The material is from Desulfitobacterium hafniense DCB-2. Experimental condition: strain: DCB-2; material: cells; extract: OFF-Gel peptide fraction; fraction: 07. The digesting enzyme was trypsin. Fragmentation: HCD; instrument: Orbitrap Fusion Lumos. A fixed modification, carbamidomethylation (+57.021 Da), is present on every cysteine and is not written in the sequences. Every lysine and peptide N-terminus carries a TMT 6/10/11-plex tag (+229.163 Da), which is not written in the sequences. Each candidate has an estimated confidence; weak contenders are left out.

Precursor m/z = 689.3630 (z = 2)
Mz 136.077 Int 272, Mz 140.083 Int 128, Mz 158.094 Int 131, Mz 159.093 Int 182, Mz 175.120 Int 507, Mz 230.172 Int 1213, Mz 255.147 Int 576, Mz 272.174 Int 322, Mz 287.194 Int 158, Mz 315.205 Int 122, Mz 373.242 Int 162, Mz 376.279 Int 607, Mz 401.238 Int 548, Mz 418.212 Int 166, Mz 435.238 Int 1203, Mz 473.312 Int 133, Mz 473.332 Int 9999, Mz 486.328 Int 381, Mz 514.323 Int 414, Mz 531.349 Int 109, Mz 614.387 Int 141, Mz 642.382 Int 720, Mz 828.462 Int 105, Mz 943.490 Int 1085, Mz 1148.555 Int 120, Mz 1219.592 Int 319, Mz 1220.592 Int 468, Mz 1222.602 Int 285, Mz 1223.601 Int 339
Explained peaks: {"y1": 175.120, "y2": 272.174, "y3": 435.238, "b1": 287.194, "b2": 401.238, "b3": 514.323, "b4": 642.382, "b5": 828.462, "b6": 943.490, "y1-NH3": 158.094, "y2-NH3": 255.147, "y3-NH3": 418.212, "a2": 373.242, "a3": 486.328, "a4": 614.387, "imm. Y": 136.077, "imm. W": 159.093, "cleaved tag": 230.172}
Candidates, best first:
  GNIQWDYPR 0.99
Modifications: only the fixed ones
Elemental formula: C60[13C]4H93N16[15N]O17
Intensity explained: 40%
Bonds covered: 8 of 8
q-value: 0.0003
From protein: Ferredoxin-like protein (Dhaf_2773, B8FX78)
Residues: 74-82
Organism: Desulfitobacterium hafniense
Peptide ends: one end was not made by the enzyme
Order not shown by the fragments: none